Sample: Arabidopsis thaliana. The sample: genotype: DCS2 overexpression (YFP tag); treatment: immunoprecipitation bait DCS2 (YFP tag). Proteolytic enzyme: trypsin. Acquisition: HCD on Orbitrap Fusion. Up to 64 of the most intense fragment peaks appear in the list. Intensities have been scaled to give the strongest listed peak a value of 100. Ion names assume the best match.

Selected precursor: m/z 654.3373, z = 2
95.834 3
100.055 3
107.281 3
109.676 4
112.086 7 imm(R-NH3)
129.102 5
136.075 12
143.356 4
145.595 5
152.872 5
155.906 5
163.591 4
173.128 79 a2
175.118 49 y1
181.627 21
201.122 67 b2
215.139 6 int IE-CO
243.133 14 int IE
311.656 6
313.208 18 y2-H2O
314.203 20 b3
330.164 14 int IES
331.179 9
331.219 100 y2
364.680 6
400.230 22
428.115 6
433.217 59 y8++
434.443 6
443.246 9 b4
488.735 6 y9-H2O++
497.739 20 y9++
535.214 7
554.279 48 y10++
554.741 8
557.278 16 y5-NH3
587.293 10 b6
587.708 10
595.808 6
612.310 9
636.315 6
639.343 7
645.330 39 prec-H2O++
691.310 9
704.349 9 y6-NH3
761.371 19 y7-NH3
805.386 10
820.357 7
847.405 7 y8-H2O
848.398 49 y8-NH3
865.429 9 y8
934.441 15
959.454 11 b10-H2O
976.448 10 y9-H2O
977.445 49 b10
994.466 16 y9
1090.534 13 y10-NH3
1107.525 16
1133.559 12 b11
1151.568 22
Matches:
* SLIESGFGADRR: confident
PTMs: none | Elemental formula: C55H90N18O19 | Precursor mass error: -2.2 ppm | Cleavages seen: 6 of 11 | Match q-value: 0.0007 | Source protein: F9L1.8 protein (FNRL, Q9XI55) | Species: Arabidopsis thaliana | Neutral mass: 1306.660 Da | Order not fixed by the main ion series: S1-L2, S5-G6, F7-D10